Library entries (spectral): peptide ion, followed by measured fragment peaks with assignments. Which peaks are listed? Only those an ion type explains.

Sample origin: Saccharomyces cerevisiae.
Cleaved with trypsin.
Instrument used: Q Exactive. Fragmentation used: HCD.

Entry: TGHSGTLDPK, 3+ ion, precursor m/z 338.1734
[
(74.061,22) y1^2
(84.082,30) K-NH3 immonium
(86.097,75) L/I immonium
(88.040,20) D immonium
(101.108,5) K immonium
(110.072,14) H immonium
(129.103,51) y1-H2O
(130.087,10) y1-NH3
(147.113,26) y1
(195.088,7) internal GH
(226.155,17) y2-H2O
(227.138,3) y2-NH3
(229.118,8) internal LD
(244.166,100) y2
(262.116,2) b6-H2O^2
(282.120,2) internal GHS
(296.136,3) b3
(318.658,2) b7-H2O^2
(359.193,3) y3
(365.156,2) b4-H2O
(376.172,3) b8-H2O^2
(383.168,2) b4
(422.178,3) b5-H2O
(440.192,4) b5
(472.275,2) y4
(523.227,18) b6-H2O
(541.237,20) b6
(636.309,5) b7-H2O
(654.321,4) b7
(717.377,2) y7
]
How sure: confident, 99%

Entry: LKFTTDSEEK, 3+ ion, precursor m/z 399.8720
[
(84.045,12) E-H2O immonium
(84.082,42) K-NH3 immonium
(86.097,100) L/I immonium
(88.040,7) D immonium
(102.056,12) E immonium
(120.081,38) F immonium
(129.103,84) y1-H2O
(130.087,8) y1-NH3
(147.113,21) y1
(189.087,5) internal TD-CO
(199.074,5) internal TD-H2O
(217.083,8) internal TD
(221.129,8) internal FT-CO
(242.187,6) b2
(246.619,5) y4^2
(249.124,7) internal FT
(258.145,21) y2-H2O
(276.154,22) y2
(287.175,7) b5-H2O^2
(353.694,5) b6^2
(387.188,11) y3-H2O
(490.305,6) b4
(492.230,44) y4
(533.756,5) y9-H2O^2
(534.261,6) y9-H2O^2 isotope
(542.764,16) y9^2
(589.246,6) y5-H2O
(607.258,41) y5
(708.303,7) y6
(809.358,12) y7
(956.417,7) y8
]
How sure: confident, 99%

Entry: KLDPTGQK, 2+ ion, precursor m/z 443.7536
[
(70.066,11) P immonium
(74.061,11) T immonium
(84.045,11) Q-NH3 immonium
(84.082,81) K-NH3 immonium
(86.097,34) L/I immonium
(88.040,6) D immonium
(101.072,6) Q immonium
(101.108,7) a1
(129.103,100) y1-H2O
(130.087,10) y1-NH3
(147.113,21) y1
(224.176,3) b2-H2O
(242.186,5) b2
(258.145,3) y2-NH3
(332.193,4) y3
(339.203,2) b3-H2O
(340.187,4) b3-NH3
(357.214,9) b3
(371.159,2) internal DPTG
(384.187,3) internal PTGQ
(433.242,2) y4
(435.242,16) prec-NH3^2
(530.294,30) y5
(645.322,13) y6
(758.406,10) y7
]
How sure: confident, 99%

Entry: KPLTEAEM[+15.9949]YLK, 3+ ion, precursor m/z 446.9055
[
(102.056,98) E immonium
(129.103,83) y1-H2O
(130.087,57) y1-NH3
(136.076,73) Y immonium
(147.113,100) y1
(173.092,11) internal EA-CO
(187.144,10) internal LT-CO
(201.087,14) internal EA
(209.129,10) b2-NH3
(215.139,10) internal LT
(226.155,35) b2
(259.074,10) internal EM[+15.9949]-H2O
(260.198,28) y2
(276.162,15) b5-H2O^2
(277.086,12) internal EM[+15.9949]
(311.105,10) internal M[+15.9949]Y
(312.192,10) internal PLT
(321.230,24) b3-H2O
(339.239,29) b3
(422.276,56) b4-H2O
(423.264,43) y3
(424.191,11) internal M[+15.9949]YL
(440.287,47) b4
(441.233,14) prec-NH3^3
(506.299,29) y4-CH4SO
(551.322,19) b5-H2O
(569.330,88) b5
(570.292,68) y4
(622.356,12) b6-H2O
(635.341,27) y5-CH4SO
(640.369,44) b6
(681.327,28) y5-H2O
(699.338,48) y5
(706.375,25) y6-CH4SO
(752.365,11) y6-H2O
(769.408,15) b7
(770.375,34) y6
]
How sure: confident, 99%